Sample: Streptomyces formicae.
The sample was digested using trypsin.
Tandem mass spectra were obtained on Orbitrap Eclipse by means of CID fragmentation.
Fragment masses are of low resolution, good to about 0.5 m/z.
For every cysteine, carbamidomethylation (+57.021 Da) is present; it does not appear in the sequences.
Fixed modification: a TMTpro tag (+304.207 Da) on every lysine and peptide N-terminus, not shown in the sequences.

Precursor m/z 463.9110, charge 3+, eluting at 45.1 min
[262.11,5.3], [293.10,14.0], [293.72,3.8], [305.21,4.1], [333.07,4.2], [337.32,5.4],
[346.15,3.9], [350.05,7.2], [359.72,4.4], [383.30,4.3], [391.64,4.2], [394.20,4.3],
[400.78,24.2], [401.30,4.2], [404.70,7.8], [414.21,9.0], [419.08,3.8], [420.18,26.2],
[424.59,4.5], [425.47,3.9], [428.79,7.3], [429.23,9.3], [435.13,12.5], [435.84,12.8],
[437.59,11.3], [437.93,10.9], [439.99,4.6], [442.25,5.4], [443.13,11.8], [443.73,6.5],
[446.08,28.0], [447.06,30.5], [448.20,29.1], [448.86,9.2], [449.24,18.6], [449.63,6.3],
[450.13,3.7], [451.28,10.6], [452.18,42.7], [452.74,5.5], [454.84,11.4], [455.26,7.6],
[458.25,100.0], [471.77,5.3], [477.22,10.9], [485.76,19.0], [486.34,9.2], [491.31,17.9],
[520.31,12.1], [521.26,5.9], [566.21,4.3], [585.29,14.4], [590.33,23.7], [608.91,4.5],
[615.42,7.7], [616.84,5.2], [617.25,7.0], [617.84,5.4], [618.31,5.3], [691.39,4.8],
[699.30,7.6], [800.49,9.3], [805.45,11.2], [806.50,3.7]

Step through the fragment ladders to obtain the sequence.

In neutral form, the 3+ precursor at m/z 463.9110 has a mass of 1388.711 Da.

y-ion series, C-terminus onward, starting at 19.018 (water plus a proton):
y2 262.11: +243.09 = a gap (could be D + Q, or E + N, or G + W, or R + S, in either order)
y3 448.20: +186.09 = W
y4 585.29: +137.09 = H
y5 699.30: +114.01 = N
y6 800.49: +101.19 = T
Gap between the last y ion and the whole peptide (MH+): 589.23 = a gap (could be E + R, or V + W, after taking off the terminal +304.21, in either order)

b series, N-terminal end first, starting from the mass of a proton (1.007):
b1 420.18: +419.17 = D with the terminal +304.21
b2 491.31: +71.13 = A
b3 590.33: +99.02 = V
b4 691.39: +101.06 = T
b5 805.45: +114.06 = N

These steps get as far as DAVTNHW[gap 243.09], leaving the gaps open.

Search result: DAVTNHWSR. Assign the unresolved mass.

SR weighs 243.133, for the gap of 243.09.
Total: 1388.712 Da calculated, 1388.711 Da from the precursor.

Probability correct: 0.99
Interpreted peaks:
- y2 +SR, 262.11
- y3 +W, 448.20
- y4 +H, 585.29
- y4++, 293.10
- y5 +N, 699.30
- y6 +T, 800.49
- y6++, 400.78
- y8++ +AV, 485.76
- b1 +D, 420.18
- b2 +A, 491.31
- b3 +V, 590.33
- b4 +T, 691.39
- b4++, 346.15
- b5 +N, 805.45
- b6++ +H, 471.77
- precursor-H2O+++, 458.25
- b5 iso1, 806.50